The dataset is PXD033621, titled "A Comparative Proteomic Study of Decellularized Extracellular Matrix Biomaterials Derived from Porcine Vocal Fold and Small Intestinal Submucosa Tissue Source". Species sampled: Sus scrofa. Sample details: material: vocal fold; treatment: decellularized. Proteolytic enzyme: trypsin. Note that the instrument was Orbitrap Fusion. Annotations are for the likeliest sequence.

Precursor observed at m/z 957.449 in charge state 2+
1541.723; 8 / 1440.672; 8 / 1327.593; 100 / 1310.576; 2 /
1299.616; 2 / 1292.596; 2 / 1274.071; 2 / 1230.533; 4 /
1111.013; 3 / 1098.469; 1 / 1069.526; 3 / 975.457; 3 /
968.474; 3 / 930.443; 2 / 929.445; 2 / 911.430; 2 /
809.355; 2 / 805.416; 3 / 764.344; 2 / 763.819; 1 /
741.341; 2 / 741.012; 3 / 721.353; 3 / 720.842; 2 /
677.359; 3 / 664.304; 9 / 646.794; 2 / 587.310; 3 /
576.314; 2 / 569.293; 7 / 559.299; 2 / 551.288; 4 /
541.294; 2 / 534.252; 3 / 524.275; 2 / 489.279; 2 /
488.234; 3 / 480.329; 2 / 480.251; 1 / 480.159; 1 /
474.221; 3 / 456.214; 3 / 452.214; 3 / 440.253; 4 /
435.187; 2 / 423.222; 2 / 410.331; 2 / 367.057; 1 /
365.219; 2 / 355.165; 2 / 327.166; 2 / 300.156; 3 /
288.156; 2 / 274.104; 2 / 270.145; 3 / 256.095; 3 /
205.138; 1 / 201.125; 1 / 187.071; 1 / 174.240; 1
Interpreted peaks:
* 489.279 = y4
* 576.314 = y5
* 677.359 = y6
* 805.416 = y7
* 968.474 = y8
* 1069.526 = y9
* 1230.533 = y10
* 1327.593 = y11
* 664.304 = y11^2+
* 1440.672 = y12
* 720.842 = y12^2+
* 1541.723 = y13
* 187.071 = b2
* 274.104 = b3
* 474.221 = b5
* 587.310 = b6
* 1310.576 = y11-17
* 256.095 = b3-18
* 355.165 = b4-18
* 456.214 = b5-18
* 569.293 = b6-18
* 201.125 = internal-VT
* 270.145 = internal-SVT-18
* 288.156 = internal-SVT
Sequences that fit: {"GESVTLPC(cm)TYQTSSLNR": "99%"}
Formula: C79H128N22O31S | Calculated monoisotopic mass: 1912.8837 Da | Bonds covered: 12 of 16 | Source protein: Cell surface A33 antigen (GPA33, F1S253) | Position in protein: 36-52